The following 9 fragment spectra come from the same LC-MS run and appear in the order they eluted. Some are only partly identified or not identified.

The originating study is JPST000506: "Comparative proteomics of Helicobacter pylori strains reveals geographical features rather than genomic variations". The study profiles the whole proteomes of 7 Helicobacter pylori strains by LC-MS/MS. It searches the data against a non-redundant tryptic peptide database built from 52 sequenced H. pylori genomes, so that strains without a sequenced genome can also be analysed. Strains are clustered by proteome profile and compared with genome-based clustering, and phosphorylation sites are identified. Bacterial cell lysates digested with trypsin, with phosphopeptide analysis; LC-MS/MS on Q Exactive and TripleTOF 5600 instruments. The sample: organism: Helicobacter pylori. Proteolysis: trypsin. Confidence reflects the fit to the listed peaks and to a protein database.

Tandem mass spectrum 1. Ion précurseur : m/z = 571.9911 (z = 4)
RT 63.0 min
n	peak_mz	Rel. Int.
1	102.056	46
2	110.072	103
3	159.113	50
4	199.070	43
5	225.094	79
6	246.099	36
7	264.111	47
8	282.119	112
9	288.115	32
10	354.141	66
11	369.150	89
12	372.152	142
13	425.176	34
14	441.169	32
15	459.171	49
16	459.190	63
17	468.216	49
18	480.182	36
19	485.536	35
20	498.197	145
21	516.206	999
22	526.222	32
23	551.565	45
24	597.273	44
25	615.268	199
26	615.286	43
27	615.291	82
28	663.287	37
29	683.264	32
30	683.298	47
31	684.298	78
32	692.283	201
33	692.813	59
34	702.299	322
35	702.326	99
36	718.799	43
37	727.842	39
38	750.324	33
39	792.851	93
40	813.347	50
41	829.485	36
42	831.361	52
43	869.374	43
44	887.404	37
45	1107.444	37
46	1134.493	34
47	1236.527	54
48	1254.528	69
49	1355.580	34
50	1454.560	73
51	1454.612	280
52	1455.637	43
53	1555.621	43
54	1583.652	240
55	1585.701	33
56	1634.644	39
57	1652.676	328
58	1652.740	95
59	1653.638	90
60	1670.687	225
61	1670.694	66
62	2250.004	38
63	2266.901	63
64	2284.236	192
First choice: [Carbamidomethyl]-TEHTHSHHTEEAESVGSHSE, 65%; alternatively something unlisted, 35%
Peak labels: y3 at 372.152 | y4 at 459.190 | y5 at 516.206 | y6 at 615.268 | y7 at 702.299 | y8 at 831.361 | b2 at 288.115 | b3 at 425.176 | b4 at 526.222 | b5 at 663.287 | b6 at 750.324 | b10 at 1254.528 | b11++ at 692.283 | b12 at 1454.612 | b12+++ at 485.536 | b13 at 1583.652 | b14 at 1670.687 | b18+++ at 684.298 | y3-H2O at 354.141 | y4-H2O at 441.169 | y5-H2O at 498.197 | y6-H2O at 597.273 | y8-H2O at 813.347 | b7-H2O at 869.374 | b10-H2O at 1236.527 | b12-H2O++ at 718.799 | b14-H2O at 1652.676 | internal GSH-H2O at 264.111 | internal GSH at 282.119 | internal GSHS at 369.150 | internal EEAE at 459.171 | E immonium at 102.056 | H immonium at 110.072

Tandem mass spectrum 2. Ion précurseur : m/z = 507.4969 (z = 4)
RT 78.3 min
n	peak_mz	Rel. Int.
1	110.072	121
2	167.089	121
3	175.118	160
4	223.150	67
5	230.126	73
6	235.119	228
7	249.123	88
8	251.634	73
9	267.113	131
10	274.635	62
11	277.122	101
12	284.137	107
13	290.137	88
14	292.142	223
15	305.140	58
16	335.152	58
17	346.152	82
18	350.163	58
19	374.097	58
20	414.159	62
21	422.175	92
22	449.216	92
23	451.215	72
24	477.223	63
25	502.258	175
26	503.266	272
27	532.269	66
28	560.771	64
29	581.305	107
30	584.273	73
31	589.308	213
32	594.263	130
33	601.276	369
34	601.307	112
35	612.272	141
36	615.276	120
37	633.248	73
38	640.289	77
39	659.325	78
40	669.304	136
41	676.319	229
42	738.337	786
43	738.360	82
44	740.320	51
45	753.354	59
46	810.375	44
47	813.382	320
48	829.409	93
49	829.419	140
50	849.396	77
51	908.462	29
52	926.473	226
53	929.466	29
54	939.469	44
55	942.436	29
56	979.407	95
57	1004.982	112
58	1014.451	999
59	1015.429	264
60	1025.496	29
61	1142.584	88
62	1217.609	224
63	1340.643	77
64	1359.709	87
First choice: TAHQSSPTPH[Carbamidomethyl]IHSSPTER, 35%; alternatively something unlisted, 65%
Peak labels: y1 at 175.118 | y4 at 502.258 | y4++ at 251.634 | y6 at 676.319 | y7 at 813.382 | y8 at 926.473 | y9++ at 560.771 | y10 at 1217.609 | b6 at 612.272 | b8 at 810.375 | b12+++ at 451.215 | y8-H2O at 908.462 | b3-H2O at 292.142 | b6-H2O at 594.263 | a6 at 584.273 | H immonium at 110.072

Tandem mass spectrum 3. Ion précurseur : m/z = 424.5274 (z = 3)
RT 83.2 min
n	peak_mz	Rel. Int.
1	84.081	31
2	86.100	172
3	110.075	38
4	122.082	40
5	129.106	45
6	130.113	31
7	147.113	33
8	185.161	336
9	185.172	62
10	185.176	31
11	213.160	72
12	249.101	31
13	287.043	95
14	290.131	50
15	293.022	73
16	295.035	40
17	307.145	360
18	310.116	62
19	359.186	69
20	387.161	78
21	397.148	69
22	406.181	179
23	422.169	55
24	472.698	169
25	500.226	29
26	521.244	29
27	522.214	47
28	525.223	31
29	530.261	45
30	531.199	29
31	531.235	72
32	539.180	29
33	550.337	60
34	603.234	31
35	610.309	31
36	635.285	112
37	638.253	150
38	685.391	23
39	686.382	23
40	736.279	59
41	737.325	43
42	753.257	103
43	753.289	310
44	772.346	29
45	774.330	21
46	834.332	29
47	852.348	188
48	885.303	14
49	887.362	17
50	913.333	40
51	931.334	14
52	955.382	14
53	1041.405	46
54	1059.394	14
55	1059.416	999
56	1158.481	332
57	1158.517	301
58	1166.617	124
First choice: LVN[Deamidated]GDHNVDC[Carbamidomethyl]K, 99%
Bond coverage: 10 of 10 | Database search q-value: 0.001
Peak labels: y1 at 147.113 | y2 at 307.145 | y3 at 422.169 | y4 at 521.244 | y5 at 635.285 | y6 at 772.346 | y7 at 887.362 | y8++ at 472.698 | y9 at 1059.416 | y10 at 1158.481 | b2 at 213.160 | b5 at 500.226 | y9-H2O at 1041.405 | a2 at 185.161 | internal GDH at 310.116 | K-NH3 immonium at 84.081

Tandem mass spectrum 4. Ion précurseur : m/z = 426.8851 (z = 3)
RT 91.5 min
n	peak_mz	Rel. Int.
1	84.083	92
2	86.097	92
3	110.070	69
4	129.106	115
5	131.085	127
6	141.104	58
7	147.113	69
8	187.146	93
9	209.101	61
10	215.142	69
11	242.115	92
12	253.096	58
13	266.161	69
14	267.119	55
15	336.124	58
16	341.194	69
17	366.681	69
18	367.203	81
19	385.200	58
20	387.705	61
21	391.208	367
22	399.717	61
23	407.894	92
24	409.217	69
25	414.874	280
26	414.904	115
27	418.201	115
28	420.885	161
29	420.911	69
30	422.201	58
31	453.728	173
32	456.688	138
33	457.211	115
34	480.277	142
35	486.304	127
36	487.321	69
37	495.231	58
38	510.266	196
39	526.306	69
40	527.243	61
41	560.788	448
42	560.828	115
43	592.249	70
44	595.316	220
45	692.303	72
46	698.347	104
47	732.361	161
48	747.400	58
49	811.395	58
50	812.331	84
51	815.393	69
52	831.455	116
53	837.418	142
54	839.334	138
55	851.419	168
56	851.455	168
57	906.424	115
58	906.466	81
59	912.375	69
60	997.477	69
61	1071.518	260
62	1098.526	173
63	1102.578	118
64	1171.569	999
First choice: GTTIAHDIEH[Carbamidomethyl]K, 40%; alternatively GTTIAHD[Carbamidomethyl]IEHK, 25%; alternatively GTTIAHDIE[Carbamidomethyl]HK, 5%; alternatively something unlisted, 30%
The fragments leave the site open.
Peak labels (top candidate): y1 at 147.113 | y2 at 341.194 | y5 at 698.347 | y6++ at 418.201 | y7++ at 453.728 | y8++ at 510.266 | y9++ at 560.788 | y9-H2O at 1102.578 | b3-H2O at 242.115 | precursor-H2O+++ at 420.885 | L/I immonium at 86.097 | H immonium at 110.070

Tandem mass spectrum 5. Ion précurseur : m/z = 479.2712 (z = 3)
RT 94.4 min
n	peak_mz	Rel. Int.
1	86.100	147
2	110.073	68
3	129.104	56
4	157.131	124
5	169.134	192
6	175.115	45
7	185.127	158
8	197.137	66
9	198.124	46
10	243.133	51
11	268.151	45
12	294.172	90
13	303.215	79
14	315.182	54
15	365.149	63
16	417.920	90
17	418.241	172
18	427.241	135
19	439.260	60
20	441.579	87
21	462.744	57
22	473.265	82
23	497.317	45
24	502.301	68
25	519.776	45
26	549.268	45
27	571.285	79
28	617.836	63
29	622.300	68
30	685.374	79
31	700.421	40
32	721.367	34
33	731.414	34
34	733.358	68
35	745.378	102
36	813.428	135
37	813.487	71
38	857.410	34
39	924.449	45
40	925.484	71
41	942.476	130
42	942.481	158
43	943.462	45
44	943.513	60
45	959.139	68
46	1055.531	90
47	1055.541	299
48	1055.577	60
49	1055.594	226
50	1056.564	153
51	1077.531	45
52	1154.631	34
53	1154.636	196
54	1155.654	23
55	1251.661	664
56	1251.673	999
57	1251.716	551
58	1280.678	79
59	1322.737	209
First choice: IAPVIEQTSH[Carbamidomethyl]KR, 70%; alternatively something unlisted, 30%
Peak labels: y1 at 175.115 | y2 at 303.215 | y5 at 685.374 | y6 at 813.428 | y7 at 942.476 | y8 at 1055.577 | y9 at 1154.631 | y10 at 1251.673 | y11 at 1322.737 | y11+++ at 441.579 | b2 at 185.127 | y7-H2O at 924.449 | y7-H2O++ at 462.744 | y8-NH3++ at 519.776 | y10-NH3++ at 617.836 | a2 at 157.131 | precursor-H2O+++ at 473.265 | H immonium at 110.073

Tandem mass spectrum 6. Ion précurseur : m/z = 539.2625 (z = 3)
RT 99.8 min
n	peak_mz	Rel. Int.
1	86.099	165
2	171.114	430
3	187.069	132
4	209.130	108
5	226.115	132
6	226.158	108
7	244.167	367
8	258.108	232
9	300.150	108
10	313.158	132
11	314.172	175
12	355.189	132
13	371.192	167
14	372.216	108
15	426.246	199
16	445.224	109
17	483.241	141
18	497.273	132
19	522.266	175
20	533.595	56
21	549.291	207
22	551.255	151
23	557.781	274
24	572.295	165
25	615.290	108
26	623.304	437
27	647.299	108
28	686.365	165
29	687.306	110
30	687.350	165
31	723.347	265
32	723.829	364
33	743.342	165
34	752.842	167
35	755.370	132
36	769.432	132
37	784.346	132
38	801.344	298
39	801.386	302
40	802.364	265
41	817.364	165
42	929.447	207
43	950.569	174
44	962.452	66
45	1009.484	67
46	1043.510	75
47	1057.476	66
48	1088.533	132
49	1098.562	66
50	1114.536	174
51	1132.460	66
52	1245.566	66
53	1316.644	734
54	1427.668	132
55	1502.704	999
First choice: LGEAMANKNN[Deamidated]AEQPK, 45%; alternatively LGEAMANKN[Deamidated]NAEQPK, 30%; alternatively LGEAMANKNNAEQ[Deamidated]PK, 20%
The fragments leave the site open.
From protein: Chaperone protein DnaK (dnaK, P55994)
Peak labels (top candidate): y2 at 244.167 | y5 at 572.295 | y7 at 801.386 | y9 at 1043.510 | y9++ at 522.266 | y10 at 1114.536 | y10++ at 557.781 | y11 at 1245.566 | y11++ at 623.304 | y12 at 1316.644 | y13++ at 723.347 | y14 at 1502.704 | b2 at 171.114 | b3 at 300.150 | b4 at 371.192 | b7 at 687.306 | b9 at 929.447 | y7-NH3 at 784.346 | y13-H2O at 1427.668 | y14-NH3++ at 743.342 | precursor-NH3+++ at 533.595 | internal EQ at 258.108 | internal MANK at 445.224 | L/I immonium at 86.099

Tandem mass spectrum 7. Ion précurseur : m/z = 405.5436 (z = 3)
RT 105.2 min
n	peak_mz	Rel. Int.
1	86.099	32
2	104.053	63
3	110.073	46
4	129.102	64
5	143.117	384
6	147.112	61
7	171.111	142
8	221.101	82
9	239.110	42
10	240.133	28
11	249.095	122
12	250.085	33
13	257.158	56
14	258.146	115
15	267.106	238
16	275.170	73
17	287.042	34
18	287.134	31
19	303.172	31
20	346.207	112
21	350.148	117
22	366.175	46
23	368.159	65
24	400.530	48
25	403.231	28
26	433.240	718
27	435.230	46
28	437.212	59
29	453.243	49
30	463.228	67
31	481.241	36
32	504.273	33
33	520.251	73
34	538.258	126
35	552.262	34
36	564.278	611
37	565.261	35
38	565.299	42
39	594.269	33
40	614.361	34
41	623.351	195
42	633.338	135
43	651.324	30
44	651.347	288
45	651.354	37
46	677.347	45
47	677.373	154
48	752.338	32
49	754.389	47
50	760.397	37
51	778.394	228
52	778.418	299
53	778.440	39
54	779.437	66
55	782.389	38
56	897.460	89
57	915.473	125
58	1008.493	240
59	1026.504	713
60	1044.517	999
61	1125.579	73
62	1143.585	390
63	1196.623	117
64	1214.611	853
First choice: AVEHTLMSAQK, 75%; alternatively something unlisted, 25%
Peak labels: y1 at 147.112 | y2 at 275.170 | y3 at 346.207 | y4 at 433.240 | y5 at 564.278 | y6 at 677.373 | y7 at 778.418 | y8 at 915.473 | y9 at 1044.517 | y10 at 1143.585 | b2 at 171.111 | b4 at 437.212 | b5 at 538.258 | b6 at 651.347 | b7 at 782.389 | y1-H2O at 129.102 | y2-H2O at 257.158 | y2-NH3 at 258.146 | y7-H2O at 760.397 | y8-H2O at 897.460 | y9-H2O at 1026.504 | y10-H2O at 1125.579 | b5-H2O at 520.251 | b6-H2O at 633.338 | a2 at 143.117 | a6 at 623.351 | a7 at 754.389 | precursor at 1214.611 | internal EH at 267.106 | internal SAQ at 287.134 | internal EHT-H2O at 350.148 | internal VEH at 366.175 | internal EHT at 368.159 | internal EHTL at 481.241 | L/I immonium at 86.099 | M immonium at 104.053 | H immonium at 110.073

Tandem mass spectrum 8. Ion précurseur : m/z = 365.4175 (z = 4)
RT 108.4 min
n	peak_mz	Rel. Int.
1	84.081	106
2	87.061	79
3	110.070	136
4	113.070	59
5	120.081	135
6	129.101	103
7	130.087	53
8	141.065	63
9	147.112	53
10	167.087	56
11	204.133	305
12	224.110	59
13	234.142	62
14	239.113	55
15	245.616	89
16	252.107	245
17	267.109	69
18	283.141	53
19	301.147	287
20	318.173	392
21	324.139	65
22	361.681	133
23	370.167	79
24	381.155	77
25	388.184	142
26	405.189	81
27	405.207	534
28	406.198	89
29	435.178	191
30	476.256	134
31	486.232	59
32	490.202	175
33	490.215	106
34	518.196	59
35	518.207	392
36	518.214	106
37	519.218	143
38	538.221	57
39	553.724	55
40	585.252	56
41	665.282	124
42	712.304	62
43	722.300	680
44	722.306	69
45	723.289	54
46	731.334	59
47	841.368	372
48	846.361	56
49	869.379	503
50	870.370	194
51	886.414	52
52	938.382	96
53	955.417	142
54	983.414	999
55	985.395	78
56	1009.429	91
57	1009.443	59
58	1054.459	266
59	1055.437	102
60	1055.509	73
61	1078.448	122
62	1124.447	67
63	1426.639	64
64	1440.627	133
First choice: [Carbamidomethyl]-HEGHFGFNASNGK, 45%; alternatively HEGH[Carbamidomethyl]FGFNASNGK, 20%; alternatively H[Carbamidomethyl]EGHFGFNASNGK, 5%; alternatively something unlisted, 30%
The fragments leave the site open.
Peak labels (top candidate): y1 at 147.112 | y2 at 204.133 | y3 at 318.173 | y4 at 405.207 | b3 at 381.155 | b4 at 518.214 | b5 at 665.282 | b6 at 722.300 | b7 at 869.379 | b8 at 983.414 | b9 at 1054.459 | y1-H2O at 129.101 | y1-NH3 at 130.087 | y3-NH3 at 301.147 | y4-NH3 at 388.184 | b5-H2O++ at 324.139 | b9-NH3++ at 519.218 | b10-NH3 at 1124.447 | a4 at 490.215 | a8 at 955.417 | K-NH3 immonium at 84.081 | H immonium at 110.070 | F immonium at 120.081

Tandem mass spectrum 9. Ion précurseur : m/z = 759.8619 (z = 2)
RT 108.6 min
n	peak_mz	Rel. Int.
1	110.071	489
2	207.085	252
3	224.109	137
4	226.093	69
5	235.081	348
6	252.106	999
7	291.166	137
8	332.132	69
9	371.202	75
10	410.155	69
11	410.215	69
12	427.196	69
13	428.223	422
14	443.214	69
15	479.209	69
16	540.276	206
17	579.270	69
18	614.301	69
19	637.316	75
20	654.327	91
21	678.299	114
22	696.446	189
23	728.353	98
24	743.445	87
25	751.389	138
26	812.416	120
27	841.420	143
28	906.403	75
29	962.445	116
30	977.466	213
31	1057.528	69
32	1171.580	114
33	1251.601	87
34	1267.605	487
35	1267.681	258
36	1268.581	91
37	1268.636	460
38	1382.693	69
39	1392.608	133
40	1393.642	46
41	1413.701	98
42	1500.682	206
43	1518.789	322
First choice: HNPGGTNINWH[Carbamidomethyl]SK, 15%; alternatively HNPGGTNINWHSK[Carbamidomethyl], 10%; alternatively something unlisted, 75%
The fragments leave the site open.
Peak labels (top candidate): y3 at 428.223 | y4 at 614.301 | y5 at 728.353 | y6 at 841.420 | y11 at 1267.605 | b2 at 252.106 | b7 at 678.299 | y3-H2O at 410.215 | b2-NH3 at 235.081 | b3-NH3 at 332.132 | a2 at 224.109 | internal PGGTNI at 540.276 | H immonium at 110.071